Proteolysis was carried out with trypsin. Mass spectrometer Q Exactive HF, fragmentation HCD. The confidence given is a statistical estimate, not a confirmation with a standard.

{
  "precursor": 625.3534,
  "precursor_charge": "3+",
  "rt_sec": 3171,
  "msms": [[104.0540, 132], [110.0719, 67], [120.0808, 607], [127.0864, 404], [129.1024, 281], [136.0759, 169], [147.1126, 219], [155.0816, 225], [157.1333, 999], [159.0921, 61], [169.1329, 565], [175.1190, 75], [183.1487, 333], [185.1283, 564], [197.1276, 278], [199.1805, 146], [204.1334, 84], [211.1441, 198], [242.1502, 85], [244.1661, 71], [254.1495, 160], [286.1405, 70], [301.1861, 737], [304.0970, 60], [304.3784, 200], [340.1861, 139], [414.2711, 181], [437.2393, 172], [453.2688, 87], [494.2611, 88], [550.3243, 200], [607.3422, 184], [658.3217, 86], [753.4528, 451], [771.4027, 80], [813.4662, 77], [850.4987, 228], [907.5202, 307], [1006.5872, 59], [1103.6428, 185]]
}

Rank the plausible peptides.
AILGMDGLPVGPPLELPGK
P(correct): 99%

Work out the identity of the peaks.
imm. M at 104.0540, internal GP-CO at 127.0864, y(1)-H2O at 129.1024, y(1) at 147.1126, internal GP at 155.0816, a(2) at 157.1333, internal PV-CO at 169.1329, internal LP-CO at 183.1487, b(2) at 185.1283, internal PV at 197.1276, y(2) at 204.1334, internal LP at 211.1441, internal PVG at 254.1495, internal DGL at 286.1405, y(3) at 301.1861, internal GMD at 304.0970, internal PLE at 340.1861, y(4) at 414.2711, internal PPLE at 437.2393, internal PLEL at 453.2688, internal PPLEL at 550.3243, internal PLELPG at 607.3422, b(7) at 658.3217, y(7) at 753.4528, b(8) at 771.4027, y(8) at 850.4987, y(9) at 907.5202, y(10) at 1006.5872, y(11) at 1103.6428

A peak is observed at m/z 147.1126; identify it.
At m/z 147.1126 the ion is y(1), which denotes the last residue (K), charge 1+.